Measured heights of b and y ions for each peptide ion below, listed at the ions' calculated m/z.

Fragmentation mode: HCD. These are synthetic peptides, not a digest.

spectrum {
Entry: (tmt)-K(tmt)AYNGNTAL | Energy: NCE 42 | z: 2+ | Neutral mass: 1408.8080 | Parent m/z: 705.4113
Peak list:
* 553.822: 999 "b6²⁺"
* 496.800: 390 "b5²⁺"
* 468.289: 310 "b4²⁺"
* 604.345: 230 "b7²⁺"
* 587.428: 190 "b1"
* 658.465: 100 "b2"
* 132.102: 80 "y1"
* 1106.636: 80 "b6"
* 203.139: 70 "y2"
* 935.571: 70 "b4"
* 821.529: 50 "b3"
* 992.593: 50 "b5"
* 639.864: 40 "b8²⁺"
}

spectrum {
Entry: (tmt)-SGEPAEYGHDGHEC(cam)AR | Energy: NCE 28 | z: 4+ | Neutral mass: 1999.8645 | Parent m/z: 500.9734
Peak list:
* 503.266: 999 "b3"
* 601.244: 669 "y10²⁺"
* 500.209: 430 "y13³⁺"
* 665.765: 430 "y11²⁺"
* 519.712: 370 "y9²⁺"
* 701.284: 200 "y12²⁺"
* 671.356: 190 "b5"
* 491.201: 160 "y8²⁺"
* 401.165: 140 "y10³⁺"
* 800.399: 130 "b6"
* 374.224: 100 "b2"
* 749.810: 90 "y13²⁺"
* 365.158: 70 "y6²⁺"
* 535.229: 70 "y4"
* 729.310: 50 "y6"
* 844.337: 50 "y7"
* 444.179: 40 "y11³⁺"
* 175.119: 30 "y1"
* 327.803: 30 "y8³⁺"
* 406.187: 30 "y3"
* 422.672: 30 "y7²⁺"
* 636.788: 30 "b10²⁺"
* 346.811: 20 "y9³⁺"
* 532.569: 10 "b13³⁺"
}

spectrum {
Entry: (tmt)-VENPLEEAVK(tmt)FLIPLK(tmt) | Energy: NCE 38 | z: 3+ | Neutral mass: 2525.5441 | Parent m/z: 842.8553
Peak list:
* 586.413: 999 "y3"
* 784.458: 320 "b10²⁺"
* 376.276: 290 "y1"
* 914.535: 280 "b12²⁺"
* 572.324: 270 "b3"
* 857.993: 270 "b11²⁺"
* 458.281: 230 "b2"
* 699.497: 170 "y4"
* 329.239: 140 "b1"
* 971.077: 140 "b13²⁺"
* 911.504: 90 "b6"
* 658.957: 80 "y7²⁺"
* 744.010: 70 "y9²⁺"
* 812.581: 70 "y5"
* 1111.583: 70 "b8"
* 959.649: 60 "y6"
* 978.121: 60 "y13²⁺"
* 1040.546: 60 "b7"
* 489.360: 50 "y2"
* 782.461: 50 "b5"
* 808.531: 40 "y10²⁺"
* 1210.652: 40 "b9"
* 708.491: 30 "y8²⁺"
* 669.377: 20 "b4"
* 873.052: 20 "y11²⁺"
* 1035.142: 20 "y14²⁺"
* 1099.664: 20 "y15²⁺"
* 1316.907: 20 "y7"
* 293.710: 10 "y3²⁺"
}

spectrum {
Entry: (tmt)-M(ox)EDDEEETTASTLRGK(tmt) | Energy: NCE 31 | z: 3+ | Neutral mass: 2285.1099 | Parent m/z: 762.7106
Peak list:
* 775.915: 999 "y12²⁺"
* 833.428: 809 "y13²⁺"
* 433.297: 500 "y2"
* 582.351: 480 "y9²⁺"
* 955.463: 410 "y15²⁺"
* 890.942: 370 "y14²⁺"
* 646.872: 310 "y10²⁺"
* 711.393: 270 "y11²⁺"
* 621.275: 240 "b3"
* 1123.430: 200 "b7"
* 994.387: 190 "b6"
* 376.276: 170 "y1"
* 865.345: 150 "b5"
* 377.206: 130 "b1"
* 506.248: 100 "b2"
* 531.827: 100 "y8²⁺"
* 890.562: 100 "y6"
* 961.599: 100 "y7"
* 1062.647: 90 "y8"
* 351.745: 70 "y4²⁺"
* 481.303: 70 "y7²⁺"
* 927.417: 70 "b14²⁺"
* 1163.695: 50 "y9"
}

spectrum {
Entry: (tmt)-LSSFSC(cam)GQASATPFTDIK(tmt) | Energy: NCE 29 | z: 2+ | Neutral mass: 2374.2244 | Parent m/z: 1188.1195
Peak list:
* 489.360: 999 "y2"
* 949.556: 939 "y6"
* 376.276: 729 "y1"
* 1426.683: 480 "b12"
* 1096.529: 260 "b8"
* 1167.567: 260 "b9"
* 343.254: 250 "b1"
* 1050.603: 250 "y7"
* 1208.672: 240 "y9"
* 1325.636: 220 "b11"
* 1254.599: 210 "b10"
* 1886.879: 210 "b16"
* 664.387: 200 "b4"
* 1279.710: 200 "y10"
* 517.318: 170 "b3"
* 751.419: 160 "b5"
* 430.286: 140 "b2"
* 604.387: 140 "y3"
* 1121.640: 140 "y8"
* 705.434: 130 "y4"
* 911.449: 130 "b6"
* 968.471: 100 "b7"
* 1464.790: 100 "y12"
* 1711.852: 90 "y14"
* 1407.768: 40 "y11"
* 1624.820: 40 "y13"
* 1670.805: 40 "b14"
* 1858.921: 40 "y15"
* 1999.963: 40 "b17"
* 852.503: 30 "y5"
* 1016.996: 30 "y17²⁺"
}

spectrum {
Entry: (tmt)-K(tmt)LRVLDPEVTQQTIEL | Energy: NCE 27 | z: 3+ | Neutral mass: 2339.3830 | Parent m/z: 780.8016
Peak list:
* 592.400: 999 "b6²⁺"
* 754.982: 561 "b9²⁺"
* 869.535: 526 "b11²⁺"
* 984.088: 526 "b13²⁺"
* 933.564: 438 "b12²⁺"
* 805.506: 368 "b10²⁺"
* 1040.630: 228 "b14²⁺"
* 705.448: 210 "b8²⁺"
* 261.145: 175 "y2"
* 1183.793: 105 "b6"
* 374.229: 70 "y3"
* 132.102: 53 "y1"
* 1105.151: 53 "b15²⁺"
* 475.276: 35 "y4"
* 534.887: 35 "b5²⁺"
* 603.335: 18 "y5"
}

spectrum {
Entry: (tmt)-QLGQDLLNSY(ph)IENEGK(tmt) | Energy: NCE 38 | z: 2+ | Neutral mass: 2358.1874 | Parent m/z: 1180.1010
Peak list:
* 358.229: 999 "b1"
* 771.420: 969 "b5"
* 433.297: 689 "y2"
* 471.313: 380 "b2"
* 676.383: 340 "y4"
* 376.276: 320 "y1"
* 884.504: 300 "b6"
* 805.425: 290 "y5"
* 562.340: 250 "y3"
* 528.334: 220 "b3"
* 997.588: 220 "b7"
* 656.393: 210 "b4"
* 918.509: 140 "y6"
* 1111.631: 130 "b8"
* 1248.571: 90 "y8"
* 1362.614: 90 "y9"
* 1198.663: 50 "b9"
* 1588.782: 50 "y11"
* 1161.539: 40 "y7"
* 1475.698: 40 "y10"
}

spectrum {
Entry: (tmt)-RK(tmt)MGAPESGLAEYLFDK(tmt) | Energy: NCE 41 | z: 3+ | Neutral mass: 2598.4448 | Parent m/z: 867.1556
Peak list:
* 376.276: 999 "y1"
* 638.371: 280 "y3"
* 686.892: 260 "b9²⁺"
* 743.434: 230 "b10²⁺"
* 491.303: 190 "y2"
* 843.474: 180 "b12²⁺"
* 778.953: 120 "b11²⁺"
* 614.865: 110 "b7²⁺"
* 751.455: 110 "y4"
* 658.381: 90 "b8²⁺"
* 914.518: 90 "y5"
* 501.818: 70 "b5²⁺"
* 386.271: 60 "b1"
* 925.006: 50 "b13²⁺"
* 1043.561: 50 "y6"
* 466.299: 30 "b4²⁺"
* 550.344: 30 "b6²⁺"
* 1114.598: 30 "y7"
* 1372.777: 30 "b9"
* 981.548: 20 "b14²⁺"
* 1002.628: 20 "b5"
* 1371.736: 20 "y10"
* 437.788: 10 "b3²⁺"
}

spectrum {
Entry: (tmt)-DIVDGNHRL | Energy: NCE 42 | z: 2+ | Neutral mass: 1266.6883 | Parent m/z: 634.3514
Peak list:
* 345.197: 999 "b1"
* 596.326: 889 "y5"
* 672.377: 599 "b4"
* 458.281: 410 "b2"
* 843.441: 380 "b6"
* 557.350: 250 "b3"
* 810.422: 220 "y7"
* 923.506: 210 "y8"
* 729.398: 150 "b5"
* 288.203: 130 "y2"
* 425.262: 130 "y3"
* 568.804: 100 "b8²⁺"
* 980.500: 100 "b7"
* 711.353: 80 "y6"
* 490.754: 40 "b7²⁺"
}

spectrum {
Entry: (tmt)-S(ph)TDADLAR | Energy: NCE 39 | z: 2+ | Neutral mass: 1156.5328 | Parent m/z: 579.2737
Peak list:
* 359.240: 999 "y3"
* 175.119: 829 "y1"
* 545.304: 410 "y5"
* 799.307: 170 "b5"
* 613.243: 110 "b3"
* 246.156: 80 "y2"
* 397.169: 70 "b1"
* 761.379: 70 "y7"
* 660.331: 60 "y6"
* 474.267: 40 "y4"
* 684.280: 40 "b4"
* 912.391: 40 "b6"
}

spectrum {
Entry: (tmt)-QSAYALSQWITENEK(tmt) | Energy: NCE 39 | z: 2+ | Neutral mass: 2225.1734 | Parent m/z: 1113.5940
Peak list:
* 750.398: 999 "b5"
* 679.361: 969 "b4"
* 516.298: 949 "b3"
* 358.229: 879 "b1"
* 376.276: 829 "y1"
* 445.261: 669 "b2"
* 849.452: 549 "y5"
* 619.361: 519 "y3"
* 863.482: 490 "b6"
* 505.318: 310 "y2"
* 748.404: 260 "y4"
* 962.536: 250 "y6"
* 1078.573: 250 "b8"
* 950.514: 240 "b7"
* 1148.615: 170 "y7"
* 1363.706: 90 "y9"
* 1264.652: 80 "b9"
* 1276.673: 40 "y8"
* 1377.736: 40 "b10"
* 1476.790: 30 "y10"
}

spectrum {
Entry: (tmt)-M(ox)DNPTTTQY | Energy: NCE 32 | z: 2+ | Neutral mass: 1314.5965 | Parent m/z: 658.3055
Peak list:
* 606.275: 999 "b3"
* 804.376: 430 "b5"
* 905.424: 310 "b6"
* 492.233: 130 "b2"
* 1006.471: 130 "b7"
* 310.140: 120 "y2"
* 182.081: 80 "y1"
* 411.187: 60 "y3"
* 703.328: 40 "b4"
* 1134.530: 40 "b8"
* 377.206: 30 "b1"
* 710.336: 20 "y6"
* 512.235: 10 "y4"
}

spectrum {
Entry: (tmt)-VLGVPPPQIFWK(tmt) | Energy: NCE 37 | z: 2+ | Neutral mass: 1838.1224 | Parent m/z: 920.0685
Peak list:
* 499.344: 999 "b3"
* 598.413: 739 "b4"
* 1241.724: 559 "y8"
* 329.239: 330 "b1"
* 1144.672: 300 "y7"
* 572.839: 260 "y7²⁺"
* 1047.619: 250 "y6"
* 709.423: 240 "y3"
* 562.355: 220 "y2"
* 442.323: 200 "b2"
* 376.276: 190 "y1"
* 621.366: 140 "y8²⁺"
* 822.508: 110 "y4"
* 524.313: 50 "y6²⁺"
* 950.566: 40 "y5"
* 695.465: 30 "b5"
* 1510.898: 20 "y11"
* 1017.629: 10 "b8"
* 1340.793: 10 "y9"
* 1397.814: 10 "y10"
}

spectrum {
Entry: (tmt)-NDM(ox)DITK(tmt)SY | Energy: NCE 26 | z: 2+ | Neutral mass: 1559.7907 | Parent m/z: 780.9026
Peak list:
* 840.503: 999 "y5"
* 459.240: 789 "b2"
* 721.302: 679 "b4"
* 690.366: 539 "b8²⁺"
* 646.850: 529 "b7²⁺"
* 1102.565: 440 "y7"
* 727.419: 390 "y4"
* 626.371: 190 "y3"
* 344.213: 180 "b1"
* 834.386: 160 "b5"
* 955.530: 150 "y6"
* 1217.592: 140 "y8"
* 935.434: 100 "b6"
* 606.275: 60 "b3"
}